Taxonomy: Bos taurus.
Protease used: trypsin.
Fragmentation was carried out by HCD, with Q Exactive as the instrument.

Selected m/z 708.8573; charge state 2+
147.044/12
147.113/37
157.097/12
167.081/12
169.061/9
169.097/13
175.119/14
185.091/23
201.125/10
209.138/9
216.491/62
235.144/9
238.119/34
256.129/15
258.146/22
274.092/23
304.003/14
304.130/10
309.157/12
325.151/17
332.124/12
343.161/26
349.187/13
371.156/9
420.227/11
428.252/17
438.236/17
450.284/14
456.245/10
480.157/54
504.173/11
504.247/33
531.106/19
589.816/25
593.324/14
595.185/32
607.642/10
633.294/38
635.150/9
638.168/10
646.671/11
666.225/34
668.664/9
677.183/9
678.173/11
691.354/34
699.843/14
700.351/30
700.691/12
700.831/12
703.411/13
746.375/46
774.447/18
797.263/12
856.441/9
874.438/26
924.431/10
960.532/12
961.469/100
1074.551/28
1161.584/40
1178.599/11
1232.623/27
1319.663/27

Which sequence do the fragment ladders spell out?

The precursor, m/z 708.8573 with charge state 2+, has neutral mass 1415.700 Da.

y series (read from the C-terminus; start 19.018, water plus a proton):
y1 175.119: +156.101 = R
y(n) 504.247: +329.128 = residues not identified by this step
y(n) 633.294: +129.047 = E
y(n) 746.375: +113.081 = L/I
y(n) 874.438: +128.063 = Q
y(n) 961.469: +87.031 = S
y(n) 1074.551: +113.082 = L/I
y(n) 1161.584: +87.033 = S
y(n) 1232.623: +71.039 = A
y(n) 1319.663: +87.040 = S
MH+ - last y ion: 97.04 = P

Reading the b ions from the N-terminus, with a proton (1.007) as the start:
b2 185.091: +184.084 = a gap (could be P + S, in either order)
b3 256.129: +71.038 = A
b4 343.161: +87.032 = S
b5 456.245: +113.084 = L/I

So far the sequence reads PSASLSQLE<gap 329.128>R, with masses in place of the unread parts. Read L as L or I.

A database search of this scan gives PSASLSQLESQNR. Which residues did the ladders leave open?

329.128: SQN, 329.134 by calculation
The whole peptide comes to 1415.700 Da, against 1415.700 measured.

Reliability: very strong, 99%
Peak annotations:
157.097	a2
167.081	b2-H2O
175.119	y1
185.091	b2
201.125	internal SL
238.119	b3-H2O
256.129	b3
325.151	b4-H2O
343.161	b4
428.252	a5
438.236	b5-H2O
456.245	b5
504.247	y4
633.294	y5
699.843	precursor-H2O++
700.351	precursor-NH3++
746.375	y6
874.438	y7
961.469	y8
1074.551	y9
1161.584	y10
1232.623	y11
1319.663	y12